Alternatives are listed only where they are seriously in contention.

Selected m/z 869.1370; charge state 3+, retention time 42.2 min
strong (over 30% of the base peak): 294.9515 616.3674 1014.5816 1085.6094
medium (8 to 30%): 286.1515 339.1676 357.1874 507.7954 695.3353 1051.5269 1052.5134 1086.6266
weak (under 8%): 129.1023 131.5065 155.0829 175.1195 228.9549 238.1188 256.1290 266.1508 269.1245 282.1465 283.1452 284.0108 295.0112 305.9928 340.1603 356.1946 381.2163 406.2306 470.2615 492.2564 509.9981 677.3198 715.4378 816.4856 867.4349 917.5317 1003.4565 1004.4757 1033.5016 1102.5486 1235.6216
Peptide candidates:
1) (+43.01)-GKGAPPAGTSPSPGTTLAPTTVPITSAK (25%)
2) GK(+43.01)GAPPAGTSPSPGTTLAPTTVPITSAK (10%)
Positional isomers that this scan does not fully resolve.
Measured neutral mass: 2604.389 Da
Peak identities for the leading candidate:
- y1-H2O, 129.1023
- internal PG, 155.0829
- internal PGT-H2O, 238.1188
- internal PGT, 256.1290
- internal APP, 266.1508
- b3-NH3, 269.1245
- internal PSP, 282.1465
- b3, 286.1515
- internal PSPG, 339.1676
- b4-NH3, 340.1603
- b4, 357.1874
- y4, 406.2306
- internal PGTTL, 470.2615
- y10 2+, 507.7954
- y6, 616.3674
- b16-H2O 2+, 695.3353
- y7, 715.4378
- y8, 816.4856
- b10, 867.4349
- y9, 917.5317
- y10, 1014.5816
- b12-H2O, 1033.5016
- b12, 1051.5269
- y11, 1085.6094

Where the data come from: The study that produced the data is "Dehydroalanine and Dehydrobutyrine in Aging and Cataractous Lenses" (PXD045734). This one is from Homo sapiens. The sample: material: lens fiber cells; extract: urea-insoluble fraction; lens region: cortex. The digesting enzyme was trypsin. Data were collected with HCD fragmentation on Q Exactive.